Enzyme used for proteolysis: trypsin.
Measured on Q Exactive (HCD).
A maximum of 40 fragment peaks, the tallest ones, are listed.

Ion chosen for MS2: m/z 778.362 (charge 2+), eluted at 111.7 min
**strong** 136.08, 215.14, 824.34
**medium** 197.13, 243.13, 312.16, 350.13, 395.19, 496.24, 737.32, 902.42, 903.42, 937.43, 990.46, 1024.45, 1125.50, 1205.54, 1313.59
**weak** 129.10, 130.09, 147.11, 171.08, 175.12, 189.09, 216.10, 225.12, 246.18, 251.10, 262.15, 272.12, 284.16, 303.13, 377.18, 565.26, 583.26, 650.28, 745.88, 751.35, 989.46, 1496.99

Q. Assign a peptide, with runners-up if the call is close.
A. EISTTSISSC[Carbamidomethyl]DEVK (99%)

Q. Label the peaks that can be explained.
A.
a2: 215.14
y7: 824.34
y9: 1024.45
y12: 1313.59
y6: 737.32
y8: 937.43
b2: 243.13
y10: 1125.50
b3-H2O: 312.16
b2-H2O: 225.12
y1-H2O: 129.10
int. ST: 189.09
int. ST-H2O: 171.08
y2: 246.18
y1-NH3: 130.09
y1: 147.11
y5: 650.28

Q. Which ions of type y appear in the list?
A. y1, y2, y5, y6, y7, y8, y9, y10 and y12.

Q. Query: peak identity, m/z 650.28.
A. The ion observed at m/z 650.28 is y5. It represents the last 5 residues (CDEVK), charge 1+.

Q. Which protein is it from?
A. Vinculin (TRIADDRAFT_58513, B3S2X0, Trichoplax adhaerens), residues 1009 to 1022.